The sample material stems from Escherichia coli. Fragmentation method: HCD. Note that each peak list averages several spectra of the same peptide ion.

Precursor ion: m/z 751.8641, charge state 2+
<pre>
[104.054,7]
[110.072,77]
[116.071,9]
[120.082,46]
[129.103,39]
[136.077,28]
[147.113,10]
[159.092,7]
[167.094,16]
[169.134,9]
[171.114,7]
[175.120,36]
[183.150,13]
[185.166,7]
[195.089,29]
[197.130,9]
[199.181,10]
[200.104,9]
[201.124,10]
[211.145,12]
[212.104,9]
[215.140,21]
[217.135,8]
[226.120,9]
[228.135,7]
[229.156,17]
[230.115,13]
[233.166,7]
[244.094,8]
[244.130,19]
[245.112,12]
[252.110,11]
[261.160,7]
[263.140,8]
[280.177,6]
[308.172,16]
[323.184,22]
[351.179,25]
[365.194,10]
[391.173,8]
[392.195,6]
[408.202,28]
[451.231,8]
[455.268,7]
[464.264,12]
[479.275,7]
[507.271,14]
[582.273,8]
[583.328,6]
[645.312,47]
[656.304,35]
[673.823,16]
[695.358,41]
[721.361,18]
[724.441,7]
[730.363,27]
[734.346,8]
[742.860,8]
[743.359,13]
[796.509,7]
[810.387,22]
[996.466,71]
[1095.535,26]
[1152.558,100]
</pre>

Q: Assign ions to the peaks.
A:
m/z 104.054: immonium M
m/z 110.072: immonium H
m/z 120.082: immonium F
m/z 129.103: a1
m/z 159.092: immonium W
m/z 167.094: internal-GH-CO
m/z 175.120: y1
m/z 195.089: internal-GH
m/z 252.110: internal-GHG
m/z 323.184: a3
m/z 351.179: b3
m/z 408.202: b4
m/z 451.231: y3
m/z 479.275: a5
m/z 507.271: b5
m/z 582.273: y4
m/z 645.312: y10++
m/z 673.823: y11++
m/z 695.358: y5
m/z 742.860: p-H2O++
m/z 743.359: p-NH3++
m/z 810.387: y6
m/z 996.466: y7
m/z 1095.535: y8
m/z 1152.558: y9

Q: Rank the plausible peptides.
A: [Carbamyl]-LGHGVWDLMFER (99%)

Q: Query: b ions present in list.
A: b3, b4 and b5.

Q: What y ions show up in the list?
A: y1, y3, y4, y5, y6, y7, y8, y9, y10 and y11.

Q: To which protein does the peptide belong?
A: tRNA (guanine-N(7)-)-methyltransferase (trmB, P0A8I5), residues 226 to 237.